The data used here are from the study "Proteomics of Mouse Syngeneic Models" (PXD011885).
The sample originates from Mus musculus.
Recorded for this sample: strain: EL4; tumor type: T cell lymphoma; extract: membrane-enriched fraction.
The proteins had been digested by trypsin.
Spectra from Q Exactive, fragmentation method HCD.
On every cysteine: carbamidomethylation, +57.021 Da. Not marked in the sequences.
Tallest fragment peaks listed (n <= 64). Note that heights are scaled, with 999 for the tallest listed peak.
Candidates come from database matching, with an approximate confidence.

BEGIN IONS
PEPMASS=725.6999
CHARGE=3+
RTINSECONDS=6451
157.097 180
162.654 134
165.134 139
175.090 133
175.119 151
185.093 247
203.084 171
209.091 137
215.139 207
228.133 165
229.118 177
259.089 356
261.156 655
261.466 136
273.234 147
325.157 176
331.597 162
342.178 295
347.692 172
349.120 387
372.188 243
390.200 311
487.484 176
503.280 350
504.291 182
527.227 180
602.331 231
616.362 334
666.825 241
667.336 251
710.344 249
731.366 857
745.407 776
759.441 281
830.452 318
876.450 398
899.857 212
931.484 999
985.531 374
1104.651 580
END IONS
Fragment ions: y2 +NK = 261.156, y3 +E = 390.200, y4 +L = 503.280, y5 +L = 616.362, y6 +E = 745.407, y7 +M = 876.450, y12^2 = 666.825, y13^2 +S = 710.344, b2 +AM = 203.084, y3-H2O = 372.188, b5-NH3 = 527.227, a2 = 175.090, internal LNN = 342.178
Hits:
- AMLNNLVSPSSGQMELLENK (90%)
Explained intensity: 37% | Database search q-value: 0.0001 | Protein: Protein HTATIP2 (Htatip2, Q9Z2G9) | Protein's organism: Mus musculus | Order not shown by the fragments: A1-M2, L3-V7, P9-Q13, N19-K20